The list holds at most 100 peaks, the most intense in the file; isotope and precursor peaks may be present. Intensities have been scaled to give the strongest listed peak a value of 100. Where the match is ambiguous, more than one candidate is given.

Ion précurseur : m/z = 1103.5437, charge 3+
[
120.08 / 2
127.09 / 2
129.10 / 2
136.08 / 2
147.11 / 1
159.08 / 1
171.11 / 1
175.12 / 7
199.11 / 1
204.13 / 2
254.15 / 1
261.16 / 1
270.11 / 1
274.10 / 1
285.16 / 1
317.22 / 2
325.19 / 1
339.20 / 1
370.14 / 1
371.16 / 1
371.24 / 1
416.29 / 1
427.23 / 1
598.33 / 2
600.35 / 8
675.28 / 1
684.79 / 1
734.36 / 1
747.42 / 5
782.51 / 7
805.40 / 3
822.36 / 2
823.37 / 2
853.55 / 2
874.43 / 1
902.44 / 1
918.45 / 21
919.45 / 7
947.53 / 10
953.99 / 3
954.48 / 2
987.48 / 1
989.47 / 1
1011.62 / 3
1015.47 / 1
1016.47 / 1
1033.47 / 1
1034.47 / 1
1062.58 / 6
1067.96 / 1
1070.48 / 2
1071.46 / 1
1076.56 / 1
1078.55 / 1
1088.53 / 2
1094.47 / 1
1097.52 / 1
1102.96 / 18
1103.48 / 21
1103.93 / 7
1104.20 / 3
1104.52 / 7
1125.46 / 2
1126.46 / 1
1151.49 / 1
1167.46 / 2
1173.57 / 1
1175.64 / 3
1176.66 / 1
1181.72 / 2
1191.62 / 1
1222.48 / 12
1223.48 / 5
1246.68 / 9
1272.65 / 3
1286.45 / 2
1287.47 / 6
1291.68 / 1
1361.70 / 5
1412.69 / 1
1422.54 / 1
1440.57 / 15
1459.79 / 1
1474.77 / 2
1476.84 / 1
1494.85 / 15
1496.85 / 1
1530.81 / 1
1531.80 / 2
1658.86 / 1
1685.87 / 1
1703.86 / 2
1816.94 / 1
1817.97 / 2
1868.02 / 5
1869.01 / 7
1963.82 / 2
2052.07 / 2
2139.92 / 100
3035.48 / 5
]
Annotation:
m/z 1440.57: b(16)
m/z 947.53: y(9)
m/z 1246.68: y(12)
m/z 600.35: y(6)
m/z 1869.01: y(18)
m/z 175.12: y(1)
m/z 1062.58: y(10)
m/z 3035.48: y(31)
m/z 747.42: y(7)
m/z 1175.64: y(11)
m/z 1531.80: y(15) M+1
m/z 120.08: imm. F
m/z 1088.53: y(21) 2+
m/z 1963.82: b(21)
m/z 1422.54: b(16)-H2O
m/z 370.14: b(5)-H2O
m/z 1658.86: y(16)
m/z 159.08: b(2)
m/z 339.20: internal-PLQ
m/z 1530.81: y(15)
m/z 285.16: internal-ANV
m/z 1459.79: y(14)
m/z 427.23: internal-LQAN
m/z 1097.52: p-H2O 3+
m/z 274.10: b(3)
Top candidate: SADGGVSATTTANPGDPLQANVAIDSLFPAASVR with a potassium ion in place of a proton (+37.956 Da) (unlocalised), low
Precursor neutral mass: 3307.609 Da

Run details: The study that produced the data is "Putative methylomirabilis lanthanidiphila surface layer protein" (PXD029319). The specimen is from Candidatus Methylomirabilis lanthanidiphila. Recorded for this sample: material: enriched S-layer patches from bioreactor enrichment culture; medium: nitrite mineral medium with methane; extract: S-layer enrichment (SDS boiling, ultracentrifugation). Digestion of the proteins employed trypsin. Data were collected on Q Exactive.